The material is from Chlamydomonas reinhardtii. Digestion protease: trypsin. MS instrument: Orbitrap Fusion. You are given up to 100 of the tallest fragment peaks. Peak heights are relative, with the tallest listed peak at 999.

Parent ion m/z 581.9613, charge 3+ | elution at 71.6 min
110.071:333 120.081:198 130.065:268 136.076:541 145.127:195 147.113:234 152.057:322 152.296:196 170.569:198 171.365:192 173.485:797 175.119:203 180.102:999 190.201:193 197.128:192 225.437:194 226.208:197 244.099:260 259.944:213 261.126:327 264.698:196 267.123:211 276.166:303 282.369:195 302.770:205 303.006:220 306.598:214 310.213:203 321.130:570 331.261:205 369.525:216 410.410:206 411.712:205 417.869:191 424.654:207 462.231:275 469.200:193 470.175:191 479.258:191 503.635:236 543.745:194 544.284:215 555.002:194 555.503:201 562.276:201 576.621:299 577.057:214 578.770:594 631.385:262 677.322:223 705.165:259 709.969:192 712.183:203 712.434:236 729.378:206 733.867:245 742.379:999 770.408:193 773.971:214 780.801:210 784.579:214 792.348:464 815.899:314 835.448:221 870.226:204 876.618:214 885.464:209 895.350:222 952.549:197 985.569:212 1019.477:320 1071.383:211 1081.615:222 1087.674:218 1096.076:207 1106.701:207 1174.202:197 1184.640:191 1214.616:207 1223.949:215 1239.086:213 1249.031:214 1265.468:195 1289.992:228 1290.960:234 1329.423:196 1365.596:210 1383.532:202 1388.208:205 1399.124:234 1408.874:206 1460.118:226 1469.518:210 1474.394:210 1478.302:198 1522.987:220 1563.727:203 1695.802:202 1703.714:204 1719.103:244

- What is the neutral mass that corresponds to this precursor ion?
  The m/z less the proton mass (1.00728), all multiplied by 3, is 1742.862 Da.

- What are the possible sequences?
  LM[Oxidation]LTIHNLDNTGETR
Assignment confidence: 0.99

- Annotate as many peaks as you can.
  imm. H at 110.071, y1 at 175.119, b2-CH4SO at 197.128, b2 at 261.126, y2 at 276.166, b3-CH4SO at 310.213, b7-NH3^2+ at 411.712, y4 at 462.231, y10^2+ at 578.770, y6 at 677.322, y13-NH3^2+ at 733.867, y13^2+ at 742.379, y7 at 792.348, y14^2+ at 815.899, y9 at 1019.477

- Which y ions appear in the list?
  y1, y2, y4, y6, y7, y9, y10, y13 and y14.

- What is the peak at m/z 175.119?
  Ion: y1. m/z: 175.119. Corresponds to the last residue (R), charge 1+.